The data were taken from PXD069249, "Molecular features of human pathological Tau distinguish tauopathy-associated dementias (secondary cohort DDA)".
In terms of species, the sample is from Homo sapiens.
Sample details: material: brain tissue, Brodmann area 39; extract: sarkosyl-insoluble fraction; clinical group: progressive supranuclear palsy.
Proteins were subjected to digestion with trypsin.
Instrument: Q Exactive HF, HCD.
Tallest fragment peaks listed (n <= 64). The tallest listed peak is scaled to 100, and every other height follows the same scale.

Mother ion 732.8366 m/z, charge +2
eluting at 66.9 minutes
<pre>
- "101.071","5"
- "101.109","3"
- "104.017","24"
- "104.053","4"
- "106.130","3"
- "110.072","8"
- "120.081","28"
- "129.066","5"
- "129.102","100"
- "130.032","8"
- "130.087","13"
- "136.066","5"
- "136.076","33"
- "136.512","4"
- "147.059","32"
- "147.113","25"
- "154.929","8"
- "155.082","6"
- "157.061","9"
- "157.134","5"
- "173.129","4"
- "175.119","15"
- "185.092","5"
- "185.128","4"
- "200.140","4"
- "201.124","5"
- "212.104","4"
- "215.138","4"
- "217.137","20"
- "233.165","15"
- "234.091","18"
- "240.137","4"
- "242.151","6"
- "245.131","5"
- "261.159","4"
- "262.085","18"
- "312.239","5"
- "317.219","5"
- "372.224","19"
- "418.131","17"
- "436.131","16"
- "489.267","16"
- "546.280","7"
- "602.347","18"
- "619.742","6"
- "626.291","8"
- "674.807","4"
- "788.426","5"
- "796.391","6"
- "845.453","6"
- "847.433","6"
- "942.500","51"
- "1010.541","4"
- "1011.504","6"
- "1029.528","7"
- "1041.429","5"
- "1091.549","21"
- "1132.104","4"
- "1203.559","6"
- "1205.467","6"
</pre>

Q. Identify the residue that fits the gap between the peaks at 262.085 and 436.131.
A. A difference of 174.046 is observed; it matches cysteine (C) with propionamide, residue mass 174.046.

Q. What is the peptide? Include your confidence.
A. C[Propionamide]SC[Propionamide]SPGWIGDGIK
Probability correct: 99%

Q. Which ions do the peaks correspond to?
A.
y1-H2O+ 129.102
y9+ 942.500
a1+ 147.059
y1+ 147.113
a2+ 234.091
b2+ 262.085
y6+ 602.347
y5+ 489.267
b3+ 436.131
y1-NH3+ 130.087
internal PGWIGD 626.291
y10+ 1029.528
y11+ 1203.559
y8+ 845.453
b11+ 1205.467
y7+ 788.426
y3+ 317.219
imm(K) 101.109

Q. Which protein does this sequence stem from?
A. Fibrillin-1 (FBN1, P35555), residues 1348 to 1360.

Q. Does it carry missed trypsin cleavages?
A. None.

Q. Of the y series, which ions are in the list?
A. y1, y3, y5, y6, y7, y8, y9, y10 and y11.

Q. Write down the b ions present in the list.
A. b2, b3 and b11.